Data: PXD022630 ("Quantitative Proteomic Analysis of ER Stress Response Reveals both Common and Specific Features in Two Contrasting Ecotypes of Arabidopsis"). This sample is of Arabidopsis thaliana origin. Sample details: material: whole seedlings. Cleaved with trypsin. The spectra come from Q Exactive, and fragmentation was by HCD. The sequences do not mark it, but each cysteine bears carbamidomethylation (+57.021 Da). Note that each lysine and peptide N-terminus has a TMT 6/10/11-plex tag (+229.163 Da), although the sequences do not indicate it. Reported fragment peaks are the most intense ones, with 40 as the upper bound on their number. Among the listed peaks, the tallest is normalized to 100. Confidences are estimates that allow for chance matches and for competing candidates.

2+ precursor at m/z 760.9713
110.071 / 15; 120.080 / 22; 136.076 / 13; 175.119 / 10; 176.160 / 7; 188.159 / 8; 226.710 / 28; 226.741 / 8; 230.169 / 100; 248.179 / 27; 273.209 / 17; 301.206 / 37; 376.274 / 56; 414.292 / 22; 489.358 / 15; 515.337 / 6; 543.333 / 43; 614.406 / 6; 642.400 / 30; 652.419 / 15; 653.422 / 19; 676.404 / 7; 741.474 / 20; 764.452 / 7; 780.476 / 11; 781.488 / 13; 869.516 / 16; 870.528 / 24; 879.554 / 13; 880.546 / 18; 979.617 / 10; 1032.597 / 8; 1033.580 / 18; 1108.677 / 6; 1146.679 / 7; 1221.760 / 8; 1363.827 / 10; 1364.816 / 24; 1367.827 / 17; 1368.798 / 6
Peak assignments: 136.076 Y immonium, 230.169 whole tag, 273.209 a1, 301.206 b1, 376.274 y1, 414.292 b2, 489.358 y2, 515.337 a3, 543.333 b3, 614.406 a4, 642.400 b4, 652.419 y3, 741.474 b5, 780.476 y4, 869.516 b6, 879.554 y5, 1032.597 b7
Candidate: ALEVVQYLK - 55%; alternatively ALEVVQYIK - 40%
I/L variants: identical fragment masses.